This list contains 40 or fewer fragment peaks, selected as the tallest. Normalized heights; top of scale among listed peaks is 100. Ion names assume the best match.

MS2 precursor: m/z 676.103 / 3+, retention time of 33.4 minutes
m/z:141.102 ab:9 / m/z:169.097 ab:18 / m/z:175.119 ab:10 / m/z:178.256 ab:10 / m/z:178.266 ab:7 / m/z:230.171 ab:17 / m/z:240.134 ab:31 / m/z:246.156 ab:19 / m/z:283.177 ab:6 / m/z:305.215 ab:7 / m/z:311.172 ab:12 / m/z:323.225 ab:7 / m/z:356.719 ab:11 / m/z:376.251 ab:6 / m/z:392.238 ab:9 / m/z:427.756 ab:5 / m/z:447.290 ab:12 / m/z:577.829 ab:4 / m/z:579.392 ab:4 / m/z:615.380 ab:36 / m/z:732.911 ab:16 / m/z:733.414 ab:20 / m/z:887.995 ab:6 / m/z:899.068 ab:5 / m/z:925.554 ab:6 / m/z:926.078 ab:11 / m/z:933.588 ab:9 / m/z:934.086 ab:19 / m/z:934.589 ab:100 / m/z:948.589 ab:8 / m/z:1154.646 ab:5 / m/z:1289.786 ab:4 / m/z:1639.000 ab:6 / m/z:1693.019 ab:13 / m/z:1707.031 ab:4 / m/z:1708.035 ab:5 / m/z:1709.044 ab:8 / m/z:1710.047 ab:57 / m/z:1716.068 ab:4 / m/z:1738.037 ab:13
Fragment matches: 175.119 y1 | 246.156 y2 | 1289.786 y8 | 305.215 cleaved tag
Shortlist:
#1 [+304.2071]-K[+304.2071]QIQK[+304.2071]LEAR | tentative
#2 [+304.2071]-K[+304.2071]QLQK[+304.2071]LEAR | tentative
I/L variants: identical fragment masses.
Neutral mass: 2025.287 Da

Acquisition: Source species: Mus musculus. Conditions of this sample: material: heart. The peptides come from proteins digested with trypsin. How were the spectra acquired? On Orbitrap Fusion Lumos, using HCD.